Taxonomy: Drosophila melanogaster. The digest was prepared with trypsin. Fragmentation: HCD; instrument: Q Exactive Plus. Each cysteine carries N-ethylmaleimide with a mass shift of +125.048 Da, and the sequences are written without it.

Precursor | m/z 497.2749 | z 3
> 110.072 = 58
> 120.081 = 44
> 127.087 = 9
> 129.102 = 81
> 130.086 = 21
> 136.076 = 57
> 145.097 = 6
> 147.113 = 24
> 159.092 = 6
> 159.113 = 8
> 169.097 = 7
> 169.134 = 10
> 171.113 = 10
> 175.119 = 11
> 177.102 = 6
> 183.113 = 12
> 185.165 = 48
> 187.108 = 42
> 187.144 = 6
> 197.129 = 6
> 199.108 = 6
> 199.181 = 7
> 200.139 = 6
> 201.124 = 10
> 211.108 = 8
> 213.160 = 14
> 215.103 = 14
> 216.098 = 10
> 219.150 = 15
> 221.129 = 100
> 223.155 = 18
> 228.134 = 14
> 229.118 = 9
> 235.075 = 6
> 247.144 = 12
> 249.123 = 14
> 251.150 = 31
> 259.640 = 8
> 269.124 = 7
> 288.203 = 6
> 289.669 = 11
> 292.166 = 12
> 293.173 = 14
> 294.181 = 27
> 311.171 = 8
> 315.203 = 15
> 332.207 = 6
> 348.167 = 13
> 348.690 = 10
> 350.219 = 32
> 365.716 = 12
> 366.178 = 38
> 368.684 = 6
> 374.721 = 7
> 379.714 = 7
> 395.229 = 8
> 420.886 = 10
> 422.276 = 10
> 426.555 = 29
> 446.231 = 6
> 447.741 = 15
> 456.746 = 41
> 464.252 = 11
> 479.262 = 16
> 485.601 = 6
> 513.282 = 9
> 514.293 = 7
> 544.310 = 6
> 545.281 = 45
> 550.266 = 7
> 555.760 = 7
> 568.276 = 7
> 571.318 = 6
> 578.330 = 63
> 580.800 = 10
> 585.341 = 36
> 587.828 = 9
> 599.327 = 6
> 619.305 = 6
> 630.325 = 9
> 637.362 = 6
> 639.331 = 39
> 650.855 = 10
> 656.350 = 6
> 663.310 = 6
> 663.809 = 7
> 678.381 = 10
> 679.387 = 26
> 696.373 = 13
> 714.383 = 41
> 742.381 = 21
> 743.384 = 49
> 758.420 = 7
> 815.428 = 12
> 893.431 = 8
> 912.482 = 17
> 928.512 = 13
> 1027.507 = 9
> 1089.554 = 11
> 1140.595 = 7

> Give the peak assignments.
147.11: y1, 294.18: y2, 422.28: y3, 585.34: y4, 293.17: y4^2, 714.38: y5, 815.43: y6, 912.48: y7, 456.75: y7^2, 1027.51: y8, 1140.60: y9, 639.33: y10^2, 426.56: y10^3, 464.25: y11^3, 213.16: b2, 350.22: b3, 578.33: b5, 289.67: b5^2, 129.10: y1-H2O, 130.09: y1-NH3, 696.37: y5-H2O, 348.69: y5-H2O^2, 447.74: y7-H2O^2, 630.33: y10-H2O^2, 332.21: b3-H2O, 758.42: b7-H2O, 379.71: b7-H2O^2, 185.17: a2, 171.11: int PT-CO, 199.11: int PT, 201.12: int ID-CO, 223.16: int LH-CO, 229.12: int ID, 251.15: int LH, 292.17: int YK, 366.18: int HID, 479.26: int LHID, 568.28: int EYKF, 619.31: int PTEYK, 110.07: Imm-H, 120.08: Imm-F, 136.08: Imm-Y

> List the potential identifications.
VLHIDPTEYKFK
Confidence: firm
Alternatives: none
Probably mixed in: LNTAPVFM[+15.9949]HFPAK/3 at m/z 496.93, with 228.13: b2, 315.20: y3, 599.33: y5, 893.43: y7, 1089.55: y9